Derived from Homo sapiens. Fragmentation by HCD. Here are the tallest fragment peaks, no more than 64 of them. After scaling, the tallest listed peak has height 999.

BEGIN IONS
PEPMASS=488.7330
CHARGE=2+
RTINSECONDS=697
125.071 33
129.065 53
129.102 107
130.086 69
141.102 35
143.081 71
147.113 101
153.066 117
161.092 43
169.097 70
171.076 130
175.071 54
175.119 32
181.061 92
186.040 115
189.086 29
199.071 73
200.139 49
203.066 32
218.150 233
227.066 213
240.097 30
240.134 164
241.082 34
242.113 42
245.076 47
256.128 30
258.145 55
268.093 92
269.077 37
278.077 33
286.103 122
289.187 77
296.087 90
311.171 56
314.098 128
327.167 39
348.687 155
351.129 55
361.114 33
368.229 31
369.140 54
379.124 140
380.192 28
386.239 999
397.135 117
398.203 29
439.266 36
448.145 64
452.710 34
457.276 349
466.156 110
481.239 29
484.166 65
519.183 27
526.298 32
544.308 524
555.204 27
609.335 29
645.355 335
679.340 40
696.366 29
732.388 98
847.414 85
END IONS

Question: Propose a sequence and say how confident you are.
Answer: EN[Deamidated]STSAPAAK
Confidence: confident, 99%

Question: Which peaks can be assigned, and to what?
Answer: y1-H2O = 129.102; y1-NH3 = 130.086; internal-AP-CO = 141.102; internal-AA = 143.081; y1 = 147.113; internal-ST-CO = 161.092; internal-AP = 169.097; internal-ST-H2O = 171.076; internal-N[Deamidated]S-CO = 175.071; internal-ST = 189.086; y2-H2O = 200.139; internal-N[Deamidated]S = 203.066; y2 = 218.150; b2-H2O = 227.066; internal-APA = 240.134; b2 = 245.076; internal-SAP = 256.128; y3 = 289.187; internal-APAA = 311.171; b3-H2O = 314.098; internal-SAPA = 327.167; y4-H2O = 368.229; y4 = 386.239; y5 = 457.276; y6-H2O = 526.298; y6 = 544.308; y7 = 645.355; y8 = 732.388; y9 = 847.414

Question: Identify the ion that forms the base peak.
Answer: Peak m/z 386.239 -> y4: the last 4 residues (PAAK), charge 1+.

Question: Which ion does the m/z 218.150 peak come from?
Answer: The ion observed at m/z 218.150 is y2. It represents the last 2 residues (AK), charge 1+.

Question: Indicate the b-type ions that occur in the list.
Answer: b2.